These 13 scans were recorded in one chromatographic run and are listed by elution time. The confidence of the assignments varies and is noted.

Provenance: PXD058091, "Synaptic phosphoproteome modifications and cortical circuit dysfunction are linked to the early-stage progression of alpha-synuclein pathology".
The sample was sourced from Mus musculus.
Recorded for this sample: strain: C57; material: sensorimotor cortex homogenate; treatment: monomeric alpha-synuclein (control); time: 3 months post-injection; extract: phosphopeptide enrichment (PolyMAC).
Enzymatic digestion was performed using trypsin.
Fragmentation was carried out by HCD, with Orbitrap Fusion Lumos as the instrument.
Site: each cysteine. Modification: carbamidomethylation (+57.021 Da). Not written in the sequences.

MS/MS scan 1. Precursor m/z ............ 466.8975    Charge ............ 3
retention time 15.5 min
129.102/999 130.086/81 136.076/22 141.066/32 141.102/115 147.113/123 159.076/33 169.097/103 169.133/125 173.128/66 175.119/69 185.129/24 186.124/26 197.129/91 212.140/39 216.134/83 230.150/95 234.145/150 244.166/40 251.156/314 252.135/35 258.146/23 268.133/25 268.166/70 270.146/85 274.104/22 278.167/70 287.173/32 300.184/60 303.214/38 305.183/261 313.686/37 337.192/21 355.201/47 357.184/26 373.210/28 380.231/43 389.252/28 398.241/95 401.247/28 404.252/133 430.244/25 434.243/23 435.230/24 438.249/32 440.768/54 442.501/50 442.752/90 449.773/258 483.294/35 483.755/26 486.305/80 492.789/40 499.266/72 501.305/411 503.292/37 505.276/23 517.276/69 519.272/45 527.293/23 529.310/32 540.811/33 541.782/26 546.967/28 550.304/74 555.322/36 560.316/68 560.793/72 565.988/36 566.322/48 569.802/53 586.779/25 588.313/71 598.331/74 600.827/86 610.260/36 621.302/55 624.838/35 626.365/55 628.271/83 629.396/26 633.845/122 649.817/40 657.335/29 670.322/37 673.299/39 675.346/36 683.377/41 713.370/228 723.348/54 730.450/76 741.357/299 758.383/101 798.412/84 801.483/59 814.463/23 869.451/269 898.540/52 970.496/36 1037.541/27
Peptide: RTATSASAS[Phospho]PTLR (90%)
Matched intensity: 10%
Peaks accounted for: y1 175.119; y3-H2O++ 186.124; y5-H3PO4++ 278.167; y6-H3PO4++ 313.686; y3 389.252; b4 430.244; p-H3PO4+++ 434.243; y4 486.305; b5-H2O 499.266; b5 517.276; y5-H3PO4 555.322; a6 560.316; b6 588.313; y6-H3PO4 626.365; b7-H2O 657.335; b7 675.346

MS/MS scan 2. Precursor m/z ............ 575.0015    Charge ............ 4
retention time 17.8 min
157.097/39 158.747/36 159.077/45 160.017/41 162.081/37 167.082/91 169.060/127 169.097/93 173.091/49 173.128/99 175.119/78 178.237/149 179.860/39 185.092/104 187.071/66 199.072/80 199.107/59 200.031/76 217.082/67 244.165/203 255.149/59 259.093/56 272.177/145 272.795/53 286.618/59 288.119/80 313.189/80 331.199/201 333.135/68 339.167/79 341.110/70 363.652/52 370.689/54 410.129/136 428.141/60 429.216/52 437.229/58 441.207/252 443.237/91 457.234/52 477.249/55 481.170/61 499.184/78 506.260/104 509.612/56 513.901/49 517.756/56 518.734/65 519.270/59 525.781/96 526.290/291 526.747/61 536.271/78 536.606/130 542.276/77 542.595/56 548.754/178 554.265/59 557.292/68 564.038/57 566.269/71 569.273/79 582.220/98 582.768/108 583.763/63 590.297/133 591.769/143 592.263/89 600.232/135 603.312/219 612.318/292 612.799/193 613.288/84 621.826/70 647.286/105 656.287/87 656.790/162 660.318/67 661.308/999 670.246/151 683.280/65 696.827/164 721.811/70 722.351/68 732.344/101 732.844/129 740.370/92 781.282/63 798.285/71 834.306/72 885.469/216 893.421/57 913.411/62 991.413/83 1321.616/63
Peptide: EGDGSATTDAAPATS[Phospho]PKAEEPSK (80%) or EGDGSATTDAAPAT[Phospho]SPKAEEPSK (10%)
Peaks accounted for, assuming the first: y3-H2O++ 157.097; a2 159.077; b2-H2O 169.060; b2 187.071; internal-TDA 288.119; y3-H2O 313.189; y3 331.199; b4-H2O 341.110; b5-H2O 428.141; y12+++ 441.207; y8++ 443.237; b6-H2O 499.184; b7-H2O 600.232; y12-H3PO4++ 612.318; y6 660.318; y12++ 661.308; y13++ 696.827; y14++ 732.344; y14++ isotope 732.844; b9 834.306; y8 885.469; y12 1321.616

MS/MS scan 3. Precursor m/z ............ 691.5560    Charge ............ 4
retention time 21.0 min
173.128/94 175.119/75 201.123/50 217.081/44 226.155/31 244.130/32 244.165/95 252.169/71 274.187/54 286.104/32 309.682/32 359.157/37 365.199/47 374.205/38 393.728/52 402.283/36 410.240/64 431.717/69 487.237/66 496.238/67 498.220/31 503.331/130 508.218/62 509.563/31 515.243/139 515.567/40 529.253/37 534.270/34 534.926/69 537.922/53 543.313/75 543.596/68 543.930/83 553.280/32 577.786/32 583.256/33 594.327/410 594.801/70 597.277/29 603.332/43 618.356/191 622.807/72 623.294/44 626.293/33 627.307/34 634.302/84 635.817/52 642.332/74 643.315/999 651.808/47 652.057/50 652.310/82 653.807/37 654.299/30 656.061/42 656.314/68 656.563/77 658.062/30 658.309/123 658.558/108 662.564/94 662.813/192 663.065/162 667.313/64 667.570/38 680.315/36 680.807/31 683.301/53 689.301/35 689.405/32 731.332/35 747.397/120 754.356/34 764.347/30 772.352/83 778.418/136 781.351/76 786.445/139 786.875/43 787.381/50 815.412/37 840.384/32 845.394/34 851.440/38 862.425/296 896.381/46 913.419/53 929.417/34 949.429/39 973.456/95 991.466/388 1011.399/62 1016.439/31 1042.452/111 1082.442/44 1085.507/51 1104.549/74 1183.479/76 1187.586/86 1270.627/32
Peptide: GASRSSSPGAGGGHSTSTS[Phospho]TS[Phospho]PATTLQR (10%) or GASRSSSPGAGGGHSTS[Phospho]TSTS[Phospho]PATTLQR (5%) or GASRSSS[Phospho]PGAGGGHSTSTSTS[Phospho]PATTLQR (5%) or GASRSSSPGAGGGHSTST[Phospho]STS[Phospho]PATTLQR (5%)
Peaks accounted for, assuming the first: y1 175.119; y5++ 309.682; y7++ 393.728; b13++ 515.243; y5 618.356; y12-H3PO4++ 656.314; y6 689.405; y7 786.445; b9 787.381; b10-H2O 840.384; y16++ 896.381

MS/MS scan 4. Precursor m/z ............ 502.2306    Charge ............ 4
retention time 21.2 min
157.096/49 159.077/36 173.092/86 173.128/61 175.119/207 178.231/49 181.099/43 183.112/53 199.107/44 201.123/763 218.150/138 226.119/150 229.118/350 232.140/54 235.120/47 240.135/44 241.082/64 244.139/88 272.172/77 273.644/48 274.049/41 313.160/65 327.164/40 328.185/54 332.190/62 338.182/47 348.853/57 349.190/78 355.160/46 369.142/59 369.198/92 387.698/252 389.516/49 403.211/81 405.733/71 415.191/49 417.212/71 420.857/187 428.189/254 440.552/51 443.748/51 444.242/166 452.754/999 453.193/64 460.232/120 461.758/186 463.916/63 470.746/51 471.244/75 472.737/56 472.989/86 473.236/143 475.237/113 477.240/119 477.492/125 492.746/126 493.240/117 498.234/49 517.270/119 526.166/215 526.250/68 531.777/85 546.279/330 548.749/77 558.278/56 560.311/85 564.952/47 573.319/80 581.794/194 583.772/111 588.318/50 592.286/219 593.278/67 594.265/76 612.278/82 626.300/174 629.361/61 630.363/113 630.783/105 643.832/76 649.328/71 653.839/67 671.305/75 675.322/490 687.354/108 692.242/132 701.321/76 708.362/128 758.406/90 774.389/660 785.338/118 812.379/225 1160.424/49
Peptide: RSS[Phospho]DPSLNEKWQEHGR (65%) or RS[Phospho]SDPSLNEKWQEHGR (30%)
Peaks accounted for, assuming the first: y1 175.119; y2 232.140; b2 244.139; b3-H3PO4 313.160; y3 369.198; b4-H3PO4 428.189; y7++ 470.746; y4 498.234; b4 526.166; y8-H2O++ 526.250; y9-NH3++ 583.772; y9++ 592.286; b6-H3PO4 612.278; y5 626.300; b6-H2O 692.242; y6 812.379

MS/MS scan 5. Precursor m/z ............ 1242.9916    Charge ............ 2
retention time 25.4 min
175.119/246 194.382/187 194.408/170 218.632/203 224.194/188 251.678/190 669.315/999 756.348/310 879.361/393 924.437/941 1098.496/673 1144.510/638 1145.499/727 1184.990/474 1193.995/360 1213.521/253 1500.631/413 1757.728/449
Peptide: VSTGDTS[Phospho]PCGTEDSSPASPMHER (70%) or VS[Phospho]TGDTSPCGTEDSSPASPMHER (10%) or VST[Phospho]GDTSPCGTEDSSPASPMHER (5%)
Peaks accounted for, assuming the first: y1 175.119; y5 669.315; y6 756.348; y16++ 879.361; y8 924.437; y10 1098.496; p-H3PO4++ 1193.995; y11 1213.521; y14 1500.631; y16 1757.728

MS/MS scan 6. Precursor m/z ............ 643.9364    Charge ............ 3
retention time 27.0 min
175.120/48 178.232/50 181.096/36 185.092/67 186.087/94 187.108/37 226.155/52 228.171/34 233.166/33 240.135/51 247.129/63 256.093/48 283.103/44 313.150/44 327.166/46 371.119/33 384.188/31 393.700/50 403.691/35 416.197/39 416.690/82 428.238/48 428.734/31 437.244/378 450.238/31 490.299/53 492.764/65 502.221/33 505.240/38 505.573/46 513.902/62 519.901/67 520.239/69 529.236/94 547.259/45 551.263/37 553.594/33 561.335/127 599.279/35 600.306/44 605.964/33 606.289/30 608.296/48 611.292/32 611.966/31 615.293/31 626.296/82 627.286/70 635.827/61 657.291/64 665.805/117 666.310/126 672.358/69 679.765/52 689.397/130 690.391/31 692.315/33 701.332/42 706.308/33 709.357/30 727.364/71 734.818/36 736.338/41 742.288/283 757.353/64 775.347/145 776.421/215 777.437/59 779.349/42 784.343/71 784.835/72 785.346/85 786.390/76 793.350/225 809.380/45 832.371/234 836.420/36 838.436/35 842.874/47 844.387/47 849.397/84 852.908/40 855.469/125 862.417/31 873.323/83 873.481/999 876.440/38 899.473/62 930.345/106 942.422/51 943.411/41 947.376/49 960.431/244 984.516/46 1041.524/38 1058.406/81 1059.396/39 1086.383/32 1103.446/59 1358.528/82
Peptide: VKGSNYHLSDNDAS[Phospho]DVE (90%)
Matched intensity: 15%
Peaks accounted for: b2 228.171; y2 247.129; b7++ 393.700; b8++ 450.238; y5-H3PO4 502.221; b10++ 551.263; b11-H2O++ 599.279; b11++ 608.296; b12-NH3++ 657.291; b12++ 665.805; b12++ isotope 666.310; b13-H2O++ 692.315; b13++ 701.332; b14++ 784.835; b7 786.390; b15-H3PO4++ 793.350; b16-H3PO4++ 842.874; b8 899.473

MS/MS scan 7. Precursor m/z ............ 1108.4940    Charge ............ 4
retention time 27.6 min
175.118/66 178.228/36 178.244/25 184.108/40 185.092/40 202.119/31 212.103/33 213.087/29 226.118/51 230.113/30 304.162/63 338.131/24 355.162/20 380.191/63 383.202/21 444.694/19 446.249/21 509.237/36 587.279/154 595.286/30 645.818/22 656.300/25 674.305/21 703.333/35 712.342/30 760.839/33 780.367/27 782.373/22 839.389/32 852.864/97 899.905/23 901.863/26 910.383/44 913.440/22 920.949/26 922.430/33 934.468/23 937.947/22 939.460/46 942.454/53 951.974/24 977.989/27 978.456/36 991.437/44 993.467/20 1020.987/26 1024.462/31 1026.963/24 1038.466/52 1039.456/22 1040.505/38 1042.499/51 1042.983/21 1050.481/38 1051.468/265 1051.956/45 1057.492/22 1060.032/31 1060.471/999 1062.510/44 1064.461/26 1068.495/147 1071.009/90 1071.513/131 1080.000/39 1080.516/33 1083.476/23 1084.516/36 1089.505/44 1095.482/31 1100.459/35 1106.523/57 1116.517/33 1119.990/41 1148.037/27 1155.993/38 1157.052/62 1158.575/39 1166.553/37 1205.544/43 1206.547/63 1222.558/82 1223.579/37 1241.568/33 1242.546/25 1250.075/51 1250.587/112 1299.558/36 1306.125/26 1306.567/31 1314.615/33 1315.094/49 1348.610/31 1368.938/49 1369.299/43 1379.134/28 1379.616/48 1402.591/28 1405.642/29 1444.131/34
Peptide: QTPERPTEEPGPQEEEGETAGEAPQVHHAATERTS[Phospho]PGEER (60%) or QTPERPTEEPGPQEEEGETAGEAPQVHHAAT[Phospho]ERTSPGEER (15%) or QTPERPTEEPGPQEEEGETAGEAPQVHHAATERT[Phospho]SPGEER (10%)
Peaks accounted for, assuming the first: y1 175.118; a2 202.119; b2-H2O 212.103; b2-NH3 213.087; b2 230.113; y2 304.162; internal-PQE 355.162; internal-PGPQ 380.191; internal-PER 383.202; internal-PGPQE 509.237; y5 587.279; b5-NH3 595.286; y6-H3PO4 656.300; y13++ 760.839; b14-NH3++ 780.367; y8-H3PO4 913.440; b8-NH3 922.430; b8 939.460; y17-H3PO4++ 942.454; y18-H3PO4++ 977.989; y17++ 991.437; y18++ 1026.963; a9 1040.505; y9-H3PO4 1042.499; b9-H2O 1050.481; b9-NH3 1051.468; b9 1068.495; y20-H3PO4++ 1071.009; y20-H3PO4++ isotope 1071.513; y21-H3PO4++ 1106.523; y20++ 1119.990; y22-H3PO4++ 1157.052; b11-NH3 1205.544; b11-NH3 isotope 1206.547; b11 1222.558; y24-H3PO4++ 1250.075; y24-H3PO4++ isotope 1250.587; y25-H3PO4++ 1314.615; y37+++ 1368.938; b26-NH3++ 1379.134

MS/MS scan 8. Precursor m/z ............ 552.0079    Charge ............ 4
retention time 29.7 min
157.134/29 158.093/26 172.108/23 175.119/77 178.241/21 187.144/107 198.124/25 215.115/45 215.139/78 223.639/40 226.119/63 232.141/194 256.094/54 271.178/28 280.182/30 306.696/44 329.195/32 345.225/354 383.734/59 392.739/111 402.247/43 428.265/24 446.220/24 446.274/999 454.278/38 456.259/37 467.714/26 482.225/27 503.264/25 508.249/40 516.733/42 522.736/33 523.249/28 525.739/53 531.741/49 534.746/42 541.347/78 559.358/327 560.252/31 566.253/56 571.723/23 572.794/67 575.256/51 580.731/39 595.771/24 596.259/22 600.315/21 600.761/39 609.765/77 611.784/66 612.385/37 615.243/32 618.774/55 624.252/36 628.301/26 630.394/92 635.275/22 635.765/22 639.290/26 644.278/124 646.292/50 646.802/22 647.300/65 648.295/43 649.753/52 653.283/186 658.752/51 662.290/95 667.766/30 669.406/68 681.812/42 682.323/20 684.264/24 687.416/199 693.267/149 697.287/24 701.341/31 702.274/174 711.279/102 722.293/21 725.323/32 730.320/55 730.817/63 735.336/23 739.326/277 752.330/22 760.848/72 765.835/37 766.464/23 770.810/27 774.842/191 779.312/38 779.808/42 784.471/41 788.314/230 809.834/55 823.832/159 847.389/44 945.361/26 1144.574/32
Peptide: DAS[Phospho]PGRGSHSQSSSPGALTLGR (85%) or DASPGRGS[Phospho]HSQSSSPGALTLGR (10%)
Matched intensity: 68%
Peaks accounted for, assuming the first: y1-NH3 158.093; y1 175.119; internal-LT-CO 187.144; y2-NH3 215.115; internal-LT 215.139; y4++ 223.639; internal-PGA 226.119; y2 232.141; b3-H3PO4 256.094; y5-H2O++ 271.178; y5++ 280.182; y6-H2O++ 306.696; y3 345.225; y8-H2O++ 383.734; y8++ 392.739; y4-H2O 428.265; y4 446.274; b10-H3PO4++ 467.714; y21++++ 523.249; b11-H3PO4++ 531.741; y5-H2O 541.347; y5 559.358; b11-H2O++ 571.723; b12-H3PO4++ 575.256; b11++ 580.731; y6-H2O 612.385; b12-H2O++ 615.243; b13-H3PO4++ 618.774; b12++ 624.252; y6 630.394; b13-H2O++ 658.752; b14-H3PO4++ 662.290; b13++ 667.766; y7-H2O 669.406; y7 687.416; b14-H2O++ 702.274; b14++ 711.279; b16-H3PO4++ 739.326; y8-H2O 766.464; b17-H3PO4++ 774.842; b16-H2O++ 779.312; b16-NH3++ 779.808; y8 784.471; b16++ 788.314; b17++ 823.832; b9-H3PO4 847.389; b9 945.361

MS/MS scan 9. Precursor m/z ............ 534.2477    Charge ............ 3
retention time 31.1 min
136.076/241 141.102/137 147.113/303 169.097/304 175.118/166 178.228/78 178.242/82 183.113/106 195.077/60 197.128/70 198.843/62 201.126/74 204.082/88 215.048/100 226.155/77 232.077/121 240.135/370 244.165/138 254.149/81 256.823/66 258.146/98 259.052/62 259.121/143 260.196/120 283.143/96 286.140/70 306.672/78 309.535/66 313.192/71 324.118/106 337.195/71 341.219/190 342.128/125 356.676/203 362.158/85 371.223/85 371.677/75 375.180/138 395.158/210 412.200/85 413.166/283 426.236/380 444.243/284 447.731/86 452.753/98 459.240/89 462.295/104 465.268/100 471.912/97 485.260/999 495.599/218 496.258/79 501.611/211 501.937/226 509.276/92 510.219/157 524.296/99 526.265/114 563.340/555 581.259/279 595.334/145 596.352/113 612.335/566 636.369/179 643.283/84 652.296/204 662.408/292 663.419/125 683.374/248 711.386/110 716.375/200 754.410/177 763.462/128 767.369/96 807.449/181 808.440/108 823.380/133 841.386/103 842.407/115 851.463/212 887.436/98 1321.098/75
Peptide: [Acetyl]-S[Phospho]ETAPAAPAAPAPAEK (50%) or [Acetyl]-SET[Phospho]APAAPAAPAPAEK (50%)
Peaks accounted for, assuming the first: y1 147.113; internal-APA 240.135; y5++ 258.146; y6++ 306.672; b3-H3PO4 342.128; b4-H3PO4 413.166; y9++ 426.236; y4 444.243; y10-H2O++ 452.753; b5-H3PO4 510.219; b6-H3PO4 581.259; y6 612.335; b7-H3PO4 652.296; y7 683.374; y8 754.410; y9 851.463

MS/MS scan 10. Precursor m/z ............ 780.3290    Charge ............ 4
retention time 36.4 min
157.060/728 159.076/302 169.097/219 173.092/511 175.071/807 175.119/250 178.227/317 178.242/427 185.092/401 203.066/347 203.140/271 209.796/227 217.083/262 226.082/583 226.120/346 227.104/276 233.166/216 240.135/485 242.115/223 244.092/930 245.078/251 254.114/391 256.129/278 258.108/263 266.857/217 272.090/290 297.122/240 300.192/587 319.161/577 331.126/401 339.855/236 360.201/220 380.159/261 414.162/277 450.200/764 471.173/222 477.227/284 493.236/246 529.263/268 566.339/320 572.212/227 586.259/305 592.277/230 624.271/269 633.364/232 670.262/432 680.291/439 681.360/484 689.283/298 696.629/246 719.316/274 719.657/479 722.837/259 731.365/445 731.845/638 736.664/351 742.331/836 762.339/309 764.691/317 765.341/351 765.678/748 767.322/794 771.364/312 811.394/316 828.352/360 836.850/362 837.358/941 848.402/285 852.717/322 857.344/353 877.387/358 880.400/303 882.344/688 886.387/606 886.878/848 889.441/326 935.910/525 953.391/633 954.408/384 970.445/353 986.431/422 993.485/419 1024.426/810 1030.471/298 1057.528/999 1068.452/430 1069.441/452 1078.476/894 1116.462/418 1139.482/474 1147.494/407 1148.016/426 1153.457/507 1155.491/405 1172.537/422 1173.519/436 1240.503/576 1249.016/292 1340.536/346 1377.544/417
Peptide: SSSSTTASSS[Phospho]PSTVVHSAHSEAADSTEMGDK (50%) or SSSSTTAS[Phospho]SSPSTVVHSAHSEAADSTEMGDK (15%) or SSSSTTASS[Phospho]SPSTVVHSAHSEAADSTEMGDK (5%) or SSSSTT[Phospho]ASSSPSTVVHSAHSEAADSTEMGDK (5%)
Peaks accounted for, assuming the first: b2-H2O 157.060; b2 175.071; b3-H2O 244.092; internal-AAD 258.108; internal-TVV 300.192; y3 319.161; b4-H2O 331.126; y4 450.200; y18+++ 624.271; y6 680.291; y13++ 689.283; y21+++ 719.316; y21+++ isotope 719.657; y7 767.322; y16++ 836.850; y17-H2O++ 877.387; y8 882.344; y17++ 886.387; y18++ 935.910; y9 953.391; y19++ 986.431; y10 1024.426; y21++ 1078.476; y11 1153.457; y12 1240.503; y24++ 1249.016; y13 1377.544

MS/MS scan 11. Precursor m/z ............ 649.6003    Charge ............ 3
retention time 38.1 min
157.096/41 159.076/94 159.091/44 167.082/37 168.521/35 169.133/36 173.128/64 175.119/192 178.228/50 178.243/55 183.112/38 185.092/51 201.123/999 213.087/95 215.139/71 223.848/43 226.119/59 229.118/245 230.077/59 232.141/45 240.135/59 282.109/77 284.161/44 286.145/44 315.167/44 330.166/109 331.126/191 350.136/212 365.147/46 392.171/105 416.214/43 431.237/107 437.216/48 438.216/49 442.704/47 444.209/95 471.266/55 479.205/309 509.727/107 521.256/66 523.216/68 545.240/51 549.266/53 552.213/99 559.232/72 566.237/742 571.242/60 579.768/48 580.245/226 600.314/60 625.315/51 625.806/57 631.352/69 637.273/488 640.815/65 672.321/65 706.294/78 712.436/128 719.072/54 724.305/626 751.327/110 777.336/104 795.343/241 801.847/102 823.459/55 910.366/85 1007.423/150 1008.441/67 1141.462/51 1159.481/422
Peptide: DLTGGDLTS[Phospho]PDASASSCGR (85%) or DLTGGDLT[Phospho]SPDASASSCGR (15%)
Matched intensity: 61%
Peaks accounted for, assuming the first: internal-TG 159.076; y1 175.119; internal-PD-CO 185.092; a2 201.123; internal-PD 213.087; internal-LT 215.139; b2 229.118; internal-GGD 230.077; y2 232.141; b3 330.166; internal-TGGD 331.126; y3 392.171; a5 416.214; b5 444.209; y4 479.205; b6 559.232; y5 566.237; y6 637.273; b7 672.321; y7-H2O 706.294; y7 724.305; y8-H2O 777.336; y8 795.343; y9 910.366; y10 1007.423

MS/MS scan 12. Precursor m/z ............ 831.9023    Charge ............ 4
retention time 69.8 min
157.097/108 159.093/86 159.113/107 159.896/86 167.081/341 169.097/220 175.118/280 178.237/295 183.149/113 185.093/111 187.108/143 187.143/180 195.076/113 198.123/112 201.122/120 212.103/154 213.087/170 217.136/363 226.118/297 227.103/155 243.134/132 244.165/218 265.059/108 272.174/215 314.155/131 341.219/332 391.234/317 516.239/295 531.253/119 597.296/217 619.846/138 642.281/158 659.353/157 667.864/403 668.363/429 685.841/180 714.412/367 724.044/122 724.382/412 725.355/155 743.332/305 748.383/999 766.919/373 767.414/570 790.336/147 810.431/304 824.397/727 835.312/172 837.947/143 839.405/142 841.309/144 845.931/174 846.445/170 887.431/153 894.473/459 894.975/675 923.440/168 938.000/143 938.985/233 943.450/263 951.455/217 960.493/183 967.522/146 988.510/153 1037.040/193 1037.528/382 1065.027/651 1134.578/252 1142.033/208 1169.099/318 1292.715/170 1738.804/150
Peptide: MLSVQCATPS[Phospho]PPTSPASPTPPVNPLSSDRPR (40%) or MLSVQCAT[Phospho]PSPPTSPASPTPPVNPLSSDRPR (25%) or MLS[Phospho]VQCATPSPPTSPASPTPPVNPLSSDRPR (25%)
Peaks accounted for, assuming the first: y1 175.118; a2 217.136; y2 272.174; b3-H2O 314.155; y19+++ 659.353; y12++ 667.864; y12++ isotope 668.363; y21+++ 724.044; y14++ 766.919; y14++ isotope 767.414; y15++ 810.431; y16++ 845.931; y17++ 894.473; y17++ isotope 894.975; y18++ 938.000; y19++ 988.510; y20++ 1037.040

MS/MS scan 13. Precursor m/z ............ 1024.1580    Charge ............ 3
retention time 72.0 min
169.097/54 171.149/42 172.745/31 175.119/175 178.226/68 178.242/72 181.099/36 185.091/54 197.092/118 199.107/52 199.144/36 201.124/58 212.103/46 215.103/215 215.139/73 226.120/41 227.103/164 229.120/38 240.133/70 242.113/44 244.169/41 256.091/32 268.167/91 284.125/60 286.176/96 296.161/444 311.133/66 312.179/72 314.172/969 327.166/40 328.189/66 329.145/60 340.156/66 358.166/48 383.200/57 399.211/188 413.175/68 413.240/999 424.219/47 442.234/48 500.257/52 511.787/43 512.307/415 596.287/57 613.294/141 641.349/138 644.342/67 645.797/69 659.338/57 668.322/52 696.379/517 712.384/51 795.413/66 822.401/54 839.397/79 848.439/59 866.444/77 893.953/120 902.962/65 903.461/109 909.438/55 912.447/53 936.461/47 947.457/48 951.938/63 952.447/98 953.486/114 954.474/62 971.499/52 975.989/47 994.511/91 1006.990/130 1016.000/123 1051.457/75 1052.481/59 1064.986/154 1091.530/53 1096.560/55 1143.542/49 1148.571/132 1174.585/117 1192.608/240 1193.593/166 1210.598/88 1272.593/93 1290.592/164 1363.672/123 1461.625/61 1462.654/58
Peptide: [Acetyl]-ATVVVEATEPEPSGSIGNPAASTS[Phospho]PSLSHR (90%) or [Acetyl]-ATVVVEATEPEPSGSIGNPAAST[Phospho]SPSLSHR (5%)
Matched intensity: 66%
Peaks accounted for, assuming the first: internal-PA 169.097; internal-VV-CO 171.149; y1 175.119; internal-PS 185.091; b2-H2O 197.092; internal-EP-CO 199.107; internal-VV 199.144; internal-TV 201.124; internal-NP 212.103; b2 215.103; internal-EP 227.103; internal-VE 229.120; internal-PAA 240.133; internal-PSG 242.113; a3 286.176; b3-H2O 296.161; y2 312.179; b3 314.172; internal-PAAS 327.166; internal-VVE 328.189; internal-PSGS 329.145; y7-H3PO4++ 383.200; y3 399.211; b4 413.240; b5 512.307; b6 641.349; y12++ 645.797; y6 696.379; b7 712.384; y8-H3PO4 866.444; y19++ 951.938; y19++ isotope 952.447; y9-H3PO4 953.486; y21-H3PO4++ 1016.000; y9 1051.457; y21++ 1064.986; y12-H3PO4 1192.608; y12 1290.592; y14-H3PO4 1363.672